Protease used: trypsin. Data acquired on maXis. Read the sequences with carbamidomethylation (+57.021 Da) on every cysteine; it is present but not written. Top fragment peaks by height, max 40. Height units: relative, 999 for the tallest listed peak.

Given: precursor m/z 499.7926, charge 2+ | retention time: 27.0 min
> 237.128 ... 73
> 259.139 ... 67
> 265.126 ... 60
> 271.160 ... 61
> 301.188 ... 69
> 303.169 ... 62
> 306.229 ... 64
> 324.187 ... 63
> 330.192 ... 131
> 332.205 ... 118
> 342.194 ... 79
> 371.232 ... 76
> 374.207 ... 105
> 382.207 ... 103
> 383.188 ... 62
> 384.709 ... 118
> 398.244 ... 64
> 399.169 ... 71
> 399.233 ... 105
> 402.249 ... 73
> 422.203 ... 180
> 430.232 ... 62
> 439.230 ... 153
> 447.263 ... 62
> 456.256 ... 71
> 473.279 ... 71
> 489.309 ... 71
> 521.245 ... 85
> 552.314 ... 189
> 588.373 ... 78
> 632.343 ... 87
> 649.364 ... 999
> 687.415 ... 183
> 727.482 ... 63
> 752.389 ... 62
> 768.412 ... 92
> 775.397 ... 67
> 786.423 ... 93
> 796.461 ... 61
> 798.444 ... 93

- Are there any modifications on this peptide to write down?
  The answer is no.

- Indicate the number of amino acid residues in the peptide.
  The peptide is 8 residues long.

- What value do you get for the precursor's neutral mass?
  First m/z − 1.00728, then × 2: 997.571 Da.

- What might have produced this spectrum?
  LVHPIYTR
Assignment confidence: very strong, 98%

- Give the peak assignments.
  259.139 y2-NH3 | 332.205 b3-H2O | 374.207 internal PIY | 384.709 y6-H2O++ | 422.203 y3-NH3 | 439.230 y3 | 447.263 b4 | 552.314 y4 | 632.343 y5-NH3 | 649.364 y5 | 768.412 y6-H2O | 786.423 y6